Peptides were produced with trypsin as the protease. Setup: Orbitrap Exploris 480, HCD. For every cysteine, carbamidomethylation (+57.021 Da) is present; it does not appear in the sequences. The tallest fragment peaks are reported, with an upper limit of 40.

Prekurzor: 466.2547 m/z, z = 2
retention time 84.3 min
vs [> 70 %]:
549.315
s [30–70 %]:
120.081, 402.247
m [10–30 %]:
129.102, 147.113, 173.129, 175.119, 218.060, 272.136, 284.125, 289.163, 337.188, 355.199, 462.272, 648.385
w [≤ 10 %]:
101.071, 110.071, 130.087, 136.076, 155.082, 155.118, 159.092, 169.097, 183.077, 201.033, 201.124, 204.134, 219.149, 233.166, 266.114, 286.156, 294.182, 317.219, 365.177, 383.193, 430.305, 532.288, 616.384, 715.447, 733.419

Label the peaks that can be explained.
Imm-Q 101.071
Imm-F 120.081
a2 155.082
TV-CO internal 173.129
y1 175.119
b2 183.077
TV internal 201.124
b3-H2O 266.114
y2-NH3 272.136
b3 284.125
y2 289.163
a4 355.199
b4 383.193
y3 402.247
y4-NH3 532.288
y4 549.315
y5 648.385

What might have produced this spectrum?
[-17.0265]-QATVFLNR
Estimated confidence: 0.99
Probable co-eluting peptide: GCVWILGK, charge 2, m/z 466.76; its peaks: y1 147.113, y2 204.134, b2 218.060, y3 317.219, y4 430.305, y5 616.384, y6 715.447